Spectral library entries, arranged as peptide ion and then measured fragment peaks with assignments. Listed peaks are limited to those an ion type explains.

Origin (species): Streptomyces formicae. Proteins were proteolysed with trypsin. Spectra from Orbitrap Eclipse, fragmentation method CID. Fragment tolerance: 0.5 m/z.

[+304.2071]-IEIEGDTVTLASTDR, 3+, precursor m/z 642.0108
290.16: 79 (y2)
391.05: 179 (y3)
418.25: 55 (b1)
478.24: 469 (y4)
479.24: 90 (y4+i)
531.78: 168 (b7²⁺)
549.19: 669 (y5)
550.27: 179 (y5+i)
572.22: 712 (b8-H2O²⁺)
581.18: 210 (b8²⁺)
622.83: 200 (b9-H2O²⁺)
631.84: 308 (b9²⁺)
660.42: 120 (b3)
662.29: 121 (y6)
679.36: 863 (b10-H2O²⁺)
688.44: 177 (b10²⁺)
723.90: 1000 (b11²⁺)
763.38: 501 (y7)
764.27: 152 (y7+i)
767.40: 235 (b12²⁺)
789.57: 61 (b4)
790.52: 37 (b4+i)
862.32: 88 (y8)
863.43: 33 (y8+i)
Estimated probability: 99%

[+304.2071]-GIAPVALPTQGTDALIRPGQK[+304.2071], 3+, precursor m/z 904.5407
362.20: 313 (b1)
363.19: 75 (b1+i)
447.27: 195 (a2)
451.32: 80 (y1)
475.24: 592 (b2)
476.41: 160 (b2+i)
546.38: 980 (b3)
547.43: 144 (b3+i)
593.84: 659 (y8²⁺)
733.53: 431 (y4)
734.50: 110 (y4+i)
742.42: 483 (b5)
743.30: 76 (b5+i)
813.52: 553 (b6)
814.40: 186 (b6+i)
889.57: 460 (y5)
893.96: 1000 (y14²⁺)
926.62: 932 (b7)
927.56: 484 (b7+i)
950.52: 326 (y15²⁺)
986.02: 441 (y16²⁺)
990.09: 203 (b17²⁺)
1002.61: 170 (y6)
1083.60: 614 (y18²⁺)
1119.51: 913 (y19²⁺)
1169.67: 87 (y8-NH3)
1175.94: 84 (y20²⁺)
1186.74: 190 (y8)
1187.71: 167 (y8+i)
1301.72: 89 (y9)
1459.89: 144 (y11)
1460.90: 142 (y11+i)
1525.85: 133 (b13)
1785.96: 390 (y14)
Estimated probability: 99%

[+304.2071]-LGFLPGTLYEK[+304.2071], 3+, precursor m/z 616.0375
372.21: 78 (y3²⁺)
428.74: 32 (y4²⁺)
451.32: 439 (y1)
452.34: 55 (y1+i)
486.85: 129 (b7-H2O²⁺)
495.84: 125 (b7²⁺)
543.39: 1000 (b8-H2O²⁺)
547.29: 145 (y7-H2O²⁺)
552.36: 241 (b8²⁺)
556.35: 287 (y7²⁺)
562.36: 21 (y2-H2O)
580.38: 509 (y2)
581.39: 89 (y2+i)
622.40: 27 (b3)
624.85: 21 (b9-H2O²⁺)
633.84: 195 (b9²⁺)
689.40: 35 (b10-H2O²⁺)
698.33: 110 (b10²⁺)
725.42: 27 (y3-H2O)
735.52: 504 (b4)
736.48: 114 (b4+i)
743.46: 503 (y3)
744.47: 115 (y3+i)
856.57: 29 (y4)
889.45: 23 (b6)
990.62: 56 (b7)
991.54: 12 (b7+i)
1103.72: 86 (b8)
1104.66: 46 (b8+i)
Estimated probability: 99%

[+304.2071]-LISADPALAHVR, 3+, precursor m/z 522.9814
274.08: 146 (y2)
382.23: 1000 (y7²⁺)
411.19: 150 (y3)
412.22: 42 (y3+i)
418.25: 96 (b1)
439.67: 53 (y8²⁺)
451.29: 326 (b6²⁺)
482.25: 241 (y4)
531.34: 197 (b2)
532.49: 54 (b2+i)
595.37: 231 (y5)
596.28: 89 (y5+i)
600.34: 55 (b3-H2O)
618.42: 149 (b3)
647.33: 36 (b10²⁺)
666.35: 78 (y6)
671.46: 38 (b4-H2O)
689.43: 60 (b4)
696.98: 43 (b11²⁺)
763.55: 283 (y7)
804.44: 704 (b5)
805.50: 371 (b5+i)
878.43: 29 (y8)
972.53: 49 (b7)
Estimated probability: 99%

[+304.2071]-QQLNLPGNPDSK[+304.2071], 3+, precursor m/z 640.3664
375.68: 206 (y4²⁺)
394.80: 114 (b4²⁺)
451.26: 563 (y1)
499.81: 20 (b6²⁺)
509.76: 902 (y7²⁺)
538.36: 90 (y2)
561.40: 46 (b2)
566.30: 109 (y8²⁺)
585.29: 202 (b8²⁺)
614.55: 83 (y9-H2O²⁺)
623.37: 128 (y9²⁺)
653.36: 52 (y3)
750.45: 539 (y4)
751.42: 136 (y4+i)
788.54: 173 (b4)
789.38: 42 (b4+i)
864.51: 31 (y5)
901.53: 1000 (b5)
902.56: 322 (b5+i)
1001.47: 103 (y7-NH3)
1002.50: 24 (y7-NH3+i)
1018.55: 250 (y7)
1019.57: 77 (y7+i)
1169.63: 168 (b8)
1170.59: 71 (b8+i)
Estimated probability: 99%